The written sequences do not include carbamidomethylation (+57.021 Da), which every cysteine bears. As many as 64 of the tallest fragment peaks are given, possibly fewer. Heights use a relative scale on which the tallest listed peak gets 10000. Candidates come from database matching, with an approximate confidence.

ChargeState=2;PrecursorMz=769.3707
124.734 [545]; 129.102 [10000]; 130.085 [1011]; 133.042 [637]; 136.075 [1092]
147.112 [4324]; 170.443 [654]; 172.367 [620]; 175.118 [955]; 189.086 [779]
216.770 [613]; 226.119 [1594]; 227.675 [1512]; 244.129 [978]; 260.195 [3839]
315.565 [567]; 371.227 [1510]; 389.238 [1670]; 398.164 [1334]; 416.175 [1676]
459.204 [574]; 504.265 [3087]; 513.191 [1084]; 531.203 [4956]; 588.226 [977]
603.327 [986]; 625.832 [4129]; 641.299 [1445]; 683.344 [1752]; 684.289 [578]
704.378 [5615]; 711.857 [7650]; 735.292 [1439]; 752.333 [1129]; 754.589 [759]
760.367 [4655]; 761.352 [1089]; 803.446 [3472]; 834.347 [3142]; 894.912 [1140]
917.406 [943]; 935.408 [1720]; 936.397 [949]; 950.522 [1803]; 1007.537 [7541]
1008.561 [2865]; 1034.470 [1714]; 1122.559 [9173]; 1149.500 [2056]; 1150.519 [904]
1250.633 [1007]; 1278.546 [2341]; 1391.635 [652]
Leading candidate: DGDKDGFVTVDELK, probability 0.99
Chemical formula: C66H104N16O26
Precursor error: -2.5 ppm
Intensity explained: 79%
Bonds covered: 13 of 13
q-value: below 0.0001
Source protein: Calumenin (CALU, O43852)
Position in protein: 81-94
Observed mass: 1536.727 Da
Order taken from the database: none
Peak labels: 129.102 (y1-H2O), 130.085 (y1-NH3), 147.112 (y1), 244.129 (DK internal), 260.195 (y2), 371.227 (y3-H2O), 389.238 (y3), 398.164 (b4-H2O), 416.175 (b4), 459.204 (b9-H2O²⁺), 504.265 (y4), 513.191 (b5-H2O), 531.203 (b5), 588.226 (b6), 603.327 (y5), 625.832 (y11²⁺), 683.344 (y12²⁺), 704.378 (y6), 711.857 (y13²⁺), 735.292 (b7), 760.367 (prec-H2O²⁺), 803.446 (y7), 917.406 (b9-H2O), 935.408 (b9), 950.522 (y8), 1007.537 (y9), 1034.470 (b10), 1122.559 (y10), 1149.500 (b11), 1278.546 (b12), 1391.635 (b13)

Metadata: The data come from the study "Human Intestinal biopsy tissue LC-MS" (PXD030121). The sample originates from Homo sapiens. Experimental condition: material: colon biopsy tissue; clinical group: severe ulcerative colitis; treatment: none (no infliximab history). The sample was digested using trypsin. Note that the data were acquired on Orbitrap Exploris 480 with HCD fragmentation.